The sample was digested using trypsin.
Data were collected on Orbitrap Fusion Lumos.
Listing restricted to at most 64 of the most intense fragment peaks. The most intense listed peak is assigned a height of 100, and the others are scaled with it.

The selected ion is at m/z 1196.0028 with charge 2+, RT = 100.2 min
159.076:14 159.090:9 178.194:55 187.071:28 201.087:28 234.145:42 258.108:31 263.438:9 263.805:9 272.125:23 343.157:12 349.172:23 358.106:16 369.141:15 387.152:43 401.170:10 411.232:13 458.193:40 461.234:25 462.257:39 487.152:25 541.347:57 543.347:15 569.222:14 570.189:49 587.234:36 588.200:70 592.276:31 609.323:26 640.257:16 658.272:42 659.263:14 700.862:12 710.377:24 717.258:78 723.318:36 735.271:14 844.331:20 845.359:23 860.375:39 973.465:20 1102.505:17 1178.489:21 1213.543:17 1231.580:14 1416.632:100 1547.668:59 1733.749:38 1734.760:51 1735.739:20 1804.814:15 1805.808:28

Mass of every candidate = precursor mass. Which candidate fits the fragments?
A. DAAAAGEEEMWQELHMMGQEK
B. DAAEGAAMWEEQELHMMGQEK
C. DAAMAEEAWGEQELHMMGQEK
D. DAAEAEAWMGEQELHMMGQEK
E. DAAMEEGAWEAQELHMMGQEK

D, i.e. DAAEAEAWMGEQELHMMGQEK.

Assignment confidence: 0.99
Peak assignments: 461.234 = y4 | 592.276 = y5 +M | 723.318 = y6 +M | 860.375 = y7 +H | 973.465 = y8 +L | 1102.505 = y9 +E | 1416.632 = y12 +GEQ | 1547.668 = y13 +M | 1733.749 = y14 +W | 1804.814 = y15 +A | 187.071 = b2 +DA | 258.108 = b3 +A | 387.152 = b4 +E | 458.193 = b5 +A | 587.234 = b6 +E | 658.272 = b7 +A | 1213.543 = y10-NH3 | 369.141 = b4-H2O | 569.222 = b6-H2O | 640.257 = b7-H2O | 159.076 = a2 | 201.087 = int(AE) | 272.125 = int(AAE) | 401.170 = int(AEAE) | 159.090 = W immonium | 1734.760 = y14 iso1 | 1805.808 = y15 iso1